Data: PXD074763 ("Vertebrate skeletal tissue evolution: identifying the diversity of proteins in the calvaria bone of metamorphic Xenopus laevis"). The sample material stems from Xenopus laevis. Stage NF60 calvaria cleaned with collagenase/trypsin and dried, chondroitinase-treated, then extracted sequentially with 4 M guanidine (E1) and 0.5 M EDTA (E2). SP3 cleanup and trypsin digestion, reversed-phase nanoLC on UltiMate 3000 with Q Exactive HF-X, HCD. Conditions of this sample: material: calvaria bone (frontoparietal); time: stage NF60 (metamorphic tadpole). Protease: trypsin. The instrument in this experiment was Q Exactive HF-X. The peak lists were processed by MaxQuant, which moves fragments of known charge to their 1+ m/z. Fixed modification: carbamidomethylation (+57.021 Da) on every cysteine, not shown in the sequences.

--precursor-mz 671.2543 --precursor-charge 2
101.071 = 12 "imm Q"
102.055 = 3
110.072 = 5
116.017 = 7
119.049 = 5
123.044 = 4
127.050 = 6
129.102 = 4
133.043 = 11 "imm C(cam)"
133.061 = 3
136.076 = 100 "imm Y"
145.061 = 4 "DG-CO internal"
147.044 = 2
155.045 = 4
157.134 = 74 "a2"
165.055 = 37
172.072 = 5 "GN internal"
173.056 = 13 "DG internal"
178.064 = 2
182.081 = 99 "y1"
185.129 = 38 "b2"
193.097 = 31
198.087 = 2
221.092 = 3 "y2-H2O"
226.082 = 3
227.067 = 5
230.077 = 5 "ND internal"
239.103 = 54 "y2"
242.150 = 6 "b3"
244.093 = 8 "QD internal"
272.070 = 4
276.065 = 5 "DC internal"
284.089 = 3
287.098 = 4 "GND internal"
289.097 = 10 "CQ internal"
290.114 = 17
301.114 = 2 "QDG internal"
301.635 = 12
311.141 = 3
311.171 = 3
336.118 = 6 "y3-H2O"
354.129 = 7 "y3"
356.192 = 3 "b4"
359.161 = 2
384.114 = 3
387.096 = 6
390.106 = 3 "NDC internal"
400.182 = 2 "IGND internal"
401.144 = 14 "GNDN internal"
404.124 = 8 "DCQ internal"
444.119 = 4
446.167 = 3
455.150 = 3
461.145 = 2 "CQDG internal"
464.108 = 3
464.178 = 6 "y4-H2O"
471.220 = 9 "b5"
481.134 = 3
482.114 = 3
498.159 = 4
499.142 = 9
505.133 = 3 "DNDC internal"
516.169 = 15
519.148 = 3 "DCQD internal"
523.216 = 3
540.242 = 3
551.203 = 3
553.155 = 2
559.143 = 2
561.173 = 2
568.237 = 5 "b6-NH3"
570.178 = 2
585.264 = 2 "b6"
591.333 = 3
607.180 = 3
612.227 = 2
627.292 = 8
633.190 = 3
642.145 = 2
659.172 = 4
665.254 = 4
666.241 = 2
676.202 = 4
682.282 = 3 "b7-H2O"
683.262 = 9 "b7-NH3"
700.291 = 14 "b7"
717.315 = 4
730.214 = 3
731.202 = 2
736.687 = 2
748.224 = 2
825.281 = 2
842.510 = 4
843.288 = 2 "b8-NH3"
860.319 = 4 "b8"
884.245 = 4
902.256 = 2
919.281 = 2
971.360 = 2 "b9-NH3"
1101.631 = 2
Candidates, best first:
* AIGNDNDCQDGY	0.99
Share of listed intensity explained: 65%; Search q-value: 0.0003; Order not fixed by the main ion series: A1-I2